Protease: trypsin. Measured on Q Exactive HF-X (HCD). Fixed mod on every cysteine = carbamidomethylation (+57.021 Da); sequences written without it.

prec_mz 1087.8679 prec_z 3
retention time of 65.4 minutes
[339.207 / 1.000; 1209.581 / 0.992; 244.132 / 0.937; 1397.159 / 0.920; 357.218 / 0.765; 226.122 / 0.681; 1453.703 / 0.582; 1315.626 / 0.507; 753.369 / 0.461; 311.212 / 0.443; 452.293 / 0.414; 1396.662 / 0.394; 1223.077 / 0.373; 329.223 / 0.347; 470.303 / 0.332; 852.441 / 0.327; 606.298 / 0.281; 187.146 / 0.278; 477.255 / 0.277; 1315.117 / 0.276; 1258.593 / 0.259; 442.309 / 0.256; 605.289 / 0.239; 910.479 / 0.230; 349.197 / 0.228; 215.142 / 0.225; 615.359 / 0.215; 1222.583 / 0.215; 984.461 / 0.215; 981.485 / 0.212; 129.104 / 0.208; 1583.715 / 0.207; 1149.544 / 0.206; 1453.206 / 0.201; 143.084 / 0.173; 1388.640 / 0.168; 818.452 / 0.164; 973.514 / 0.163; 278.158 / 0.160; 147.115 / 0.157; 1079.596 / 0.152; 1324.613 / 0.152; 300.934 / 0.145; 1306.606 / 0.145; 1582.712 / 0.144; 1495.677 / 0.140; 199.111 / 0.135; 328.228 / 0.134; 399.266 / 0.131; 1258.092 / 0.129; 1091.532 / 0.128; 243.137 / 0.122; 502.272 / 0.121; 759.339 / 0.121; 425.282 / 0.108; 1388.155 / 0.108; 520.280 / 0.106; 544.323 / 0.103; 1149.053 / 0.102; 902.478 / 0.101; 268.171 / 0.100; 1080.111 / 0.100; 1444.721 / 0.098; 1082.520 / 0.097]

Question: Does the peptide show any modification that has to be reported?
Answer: No modifications to list.

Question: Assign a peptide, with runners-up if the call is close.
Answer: AATILYNAFDTIKEQSGNDPMEVFEQAMK, probability 0.99

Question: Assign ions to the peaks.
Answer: 129.104 y1-H2O+ | 143.084 b2+ | 147.115 y1+ | 187.146 int TI-CO | 215.142 int TI | 226.122 b3-H2O+ | 244.132 b3+ | 278.158 y2+ | 328.228 int TIL | 329.223 a4+ | 339.207 b4-H2O+ | 349.197 y3+ | 357.218 b4+ | 399.266 int ATIL | 442.309 a5+ | 452.293 b5-H2O+ | 470.303 b5+ | 477.255 y4+ | 605.289 y10++ | 606.298 y5+ | 615.359 b6-H2O+ | 753.369 y6+ | 818.452 b8+ | 852.441 y7+ | 981.485 y8+ | 984.461 y17++ | 1082.520 y19-H2O++ | 1091.532 y19++ | 1149.053 y20++ | 1209.581 y10+ | 1222.583 y21++ | 1223.077 y21++ M+1 | 1258.092 y22++ | 1258.593 y22++ M+1 | 1306.606 y11-H2O+ | 1315.117 y23++ | 1315.626 y23++ M+1 | 1324.613 y11+ | 1396.662 y24++ | 1397.159 y24++ M+1 | 1453.206 y25++ | 1453.703 y25++ M+1 | 1495.677 y13+ | 1582.712 y14+ | 1583.715 y14+ M+1

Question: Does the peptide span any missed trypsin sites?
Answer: Missed sites: 1, after K13.

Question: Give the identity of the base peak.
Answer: It is b4-H2O+ at m/z 339.207: the first 4 residues (AATI), charge 1+ after loss of water.

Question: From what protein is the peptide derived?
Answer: Small ribosomal subunit protein uS7 (rpsG, A0AAW9K409, Carnobacterium maltaromaticum), residues 39 to 67.